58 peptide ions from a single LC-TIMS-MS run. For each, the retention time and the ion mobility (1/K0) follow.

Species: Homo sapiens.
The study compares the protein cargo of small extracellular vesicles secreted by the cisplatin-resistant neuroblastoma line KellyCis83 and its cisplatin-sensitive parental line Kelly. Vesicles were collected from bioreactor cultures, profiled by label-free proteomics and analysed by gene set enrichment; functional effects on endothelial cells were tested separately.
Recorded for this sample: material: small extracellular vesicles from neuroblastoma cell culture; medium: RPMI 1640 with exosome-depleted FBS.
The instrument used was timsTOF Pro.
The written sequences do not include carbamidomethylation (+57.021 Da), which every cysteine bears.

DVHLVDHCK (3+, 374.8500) RT 10.0 min; 1/K0 = 0.688
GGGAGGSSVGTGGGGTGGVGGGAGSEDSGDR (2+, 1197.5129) RT 12.6 min; 1/K0 = 1.145
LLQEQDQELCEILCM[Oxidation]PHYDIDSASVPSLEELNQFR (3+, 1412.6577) RT 54.1 min; 1/K0 = 1.144
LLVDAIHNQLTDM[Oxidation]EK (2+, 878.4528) RT 32.5 min; 1/K0 = 1.119
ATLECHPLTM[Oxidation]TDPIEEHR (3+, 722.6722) RT 21.2 min; 1/K0 = 0.902
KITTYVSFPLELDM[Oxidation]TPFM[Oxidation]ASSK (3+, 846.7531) RT 47.1 min; 1/K0 = 0.946
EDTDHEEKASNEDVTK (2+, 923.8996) RT 7.9 min; 1/K0 = 1.048
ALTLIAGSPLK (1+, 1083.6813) RT 35.5 min; 1/K0 = 1.207
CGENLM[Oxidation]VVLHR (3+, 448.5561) RT 22.0 min; 1/K0 = 0.752
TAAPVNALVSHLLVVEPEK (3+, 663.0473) RT 46.7 min; 1/K0 = 0.955
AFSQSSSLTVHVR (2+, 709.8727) RT 19.9 min; 1/K0 = 1.007
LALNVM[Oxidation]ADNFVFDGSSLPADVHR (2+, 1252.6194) RT 44.6 min; 1/K0 = 1.291
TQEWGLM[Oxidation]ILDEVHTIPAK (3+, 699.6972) RT 45.8 min; 1/K0 = 0.945
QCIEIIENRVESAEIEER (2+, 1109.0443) RT 32.2 min; 1/K0 = 1.262
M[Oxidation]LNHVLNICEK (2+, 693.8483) RT 20.2 min; 1/K0 = 1.019
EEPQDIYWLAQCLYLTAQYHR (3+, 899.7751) RT 56.2 min; 1/K0 = 1.051
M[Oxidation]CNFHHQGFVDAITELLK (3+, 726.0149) RT 45.0 min; 1/K0 = 0.900
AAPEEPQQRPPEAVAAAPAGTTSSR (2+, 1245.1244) RT 18.2 min; 1/K0 = 1.244
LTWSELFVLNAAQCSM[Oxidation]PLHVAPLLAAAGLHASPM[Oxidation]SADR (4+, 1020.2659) RT 56.7 min; 1/K0 = 1.197
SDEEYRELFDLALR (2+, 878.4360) RT 45.6 min; 1/K0 = 1.109
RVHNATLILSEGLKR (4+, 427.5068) RT 18.6 min; 1/K0 = 0.771
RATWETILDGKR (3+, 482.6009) RT 25.4 min; 1/K0 = 0.791
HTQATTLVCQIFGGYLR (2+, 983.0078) RT 47.8 min; 1/K0 = 1.159
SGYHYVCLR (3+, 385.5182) RT 16.7 min; 1/K0 = 0.749
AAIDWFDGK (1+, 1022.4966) RT 34.9 min; 1/K0 = 1.166
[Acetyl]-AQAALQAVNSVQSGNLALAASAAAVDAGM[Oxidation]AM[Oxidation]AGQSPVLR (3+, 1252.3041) RT 51.7 min; 1/K0 = 1.403
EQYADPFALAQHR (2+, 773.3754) RT 29.9 min; 1/K0 = 1.021
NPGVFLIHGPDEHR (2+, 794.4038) RT 23.4 min; 1/K0 = 1.051
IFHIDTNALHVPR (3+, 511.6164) RT 31.7 min; 1/K0 = 0.807
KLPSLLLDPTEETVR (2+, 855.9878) RT 37.6 min; 1/K0 = 1.102
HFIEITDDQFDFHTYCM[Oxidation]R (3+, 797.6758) RT 36.1 min; 1/K0 = 0.990
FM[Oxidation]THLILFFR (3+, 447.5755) RT 42.8 min; 1/K0 = 0.838
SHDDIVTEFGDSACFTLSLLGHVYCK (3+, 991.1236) RT 57.8 min; 1/K0 = 1.154
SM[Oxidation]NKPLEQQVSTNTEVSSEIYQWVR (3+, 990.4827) RT 41.3 min; 1/K0 = 0.999
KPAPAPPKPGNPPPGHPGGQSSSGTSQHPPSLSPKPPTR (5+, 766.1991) RT 14.0 min; 1/K0 = 1.017
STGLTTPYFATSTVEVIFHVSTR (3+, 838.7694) RT 54.0 min; 1/K0 = 1.055
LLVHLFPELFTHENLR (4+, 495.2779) RT 45.3 min; 1/K0 = 0.871
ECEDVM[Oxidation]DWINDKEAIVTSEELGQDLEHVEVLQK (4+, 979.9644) RT 53.1 min; 1/K0 = 1.146
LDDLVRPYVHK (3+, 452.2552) RT 19.9 min; 1/K0 = 0.743
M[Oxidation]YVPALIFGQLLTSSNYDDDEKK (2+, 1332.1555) RT 52.8 min; 1/K0 = 1.391
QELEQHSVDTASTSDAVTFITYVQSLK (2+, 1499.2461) RT 49.5 min; 1/K0 = 1.395
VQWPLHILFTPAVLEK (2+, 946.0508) RT 53.2 min; 1/K0 = 1.177
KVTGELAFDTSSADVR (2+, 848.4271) RT 24.8 min; 1/K0 = 1.083
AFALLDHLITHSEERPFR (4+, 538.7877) RT 38.6 min; 1/K0 = 0.815
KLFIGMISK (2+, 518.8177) RT 28.0 min; 1/K0 = 0.852
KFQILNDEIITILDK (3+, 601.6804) RT 49.5 min; 1/K0 = 0.844
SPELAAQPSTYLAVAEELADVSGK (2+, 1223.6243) RT 56.2 min; 1/K0 = 1.287
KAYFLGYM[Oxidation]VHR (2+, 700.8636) RT 20.1 min; 1/K0 = 0.981
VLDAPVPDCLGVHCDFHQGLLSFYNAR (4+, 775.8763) RT 45.3 min; 1/K0 = 0.950
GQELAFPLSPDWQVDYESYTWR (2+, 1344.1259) RT 55.5 min; 1/K0 = 1.341
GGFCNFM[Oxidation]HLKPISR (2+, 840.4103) RT 23.1 min; 1/K0 = 1.072
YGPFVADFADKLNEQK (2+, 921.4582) RT 36.9 min; 1/K0 = 1.188
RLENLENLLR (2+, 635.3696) RT 32.8 min; 1/K0 = 0.960
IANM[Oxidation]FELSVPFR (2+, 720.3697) RT 42.8 min; 1/K0 = 0.973
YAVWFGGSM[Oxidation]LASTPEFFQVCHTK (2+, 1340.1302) RT 47.9 min; 1/K0 = 1.383
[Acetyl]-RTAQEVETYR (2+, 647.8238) RT 13.1 min; 1/K0 = 0.935
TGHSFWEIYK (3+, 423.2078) RT 29.7 min; 1/K0 = 0.741
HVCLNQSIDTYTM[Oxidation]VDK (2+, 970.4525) RT 25.8 min; 1/K0 = 1.134